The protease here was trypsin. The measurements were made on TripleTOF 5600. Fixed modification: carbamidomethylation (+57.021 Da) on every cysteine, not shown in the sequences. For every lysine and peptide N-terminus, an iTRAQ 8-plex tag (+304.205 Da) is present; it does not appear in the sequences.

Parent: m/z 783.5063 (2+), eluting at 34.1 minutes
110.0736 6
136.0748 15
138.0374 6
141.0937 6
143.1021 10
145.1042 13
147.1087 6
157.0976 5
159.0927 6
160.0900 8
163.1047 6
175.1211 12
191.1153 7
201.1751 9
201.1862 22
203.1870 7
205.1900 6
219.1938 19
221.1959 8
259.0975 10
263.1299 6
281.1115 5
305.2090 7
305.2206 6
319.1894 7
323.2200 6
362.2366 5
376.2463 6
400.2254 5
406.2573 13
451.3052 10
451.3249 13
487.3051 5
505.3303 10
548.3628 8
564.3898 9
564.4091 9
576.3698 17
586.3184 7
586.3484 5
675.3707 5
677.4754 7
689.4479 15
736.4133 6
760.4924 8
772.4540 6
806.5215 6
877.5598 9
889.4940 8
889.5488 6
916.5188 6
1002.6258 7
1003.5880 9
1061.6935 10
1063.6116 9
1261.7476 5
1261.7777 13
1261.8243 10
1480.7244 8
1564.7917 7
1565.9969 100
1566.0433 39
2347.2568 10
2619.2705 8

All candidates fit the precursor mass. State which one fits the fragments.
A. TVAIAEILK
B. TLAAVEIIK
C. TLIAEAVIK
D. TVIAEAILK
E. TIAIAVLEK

The answer is A. b and y ion matches: 12 for A, 7 for B, 4 for C, 9 for D and 2 for E.

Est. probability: 0.99
Annotation: 406.2573 [b1]; 451.3249 [y1]; 505.3303 [b2]; 548.3628 [a3]; 564.4091 [y2]; 576.3698 [b3]; 677.4754 [y3]; 689.4479 [b4]; 760.4924 [b5]; 806.5215 [y4]; 877.5598 [y5]; 1002.6258 [b7]; 1061.6935 [y7]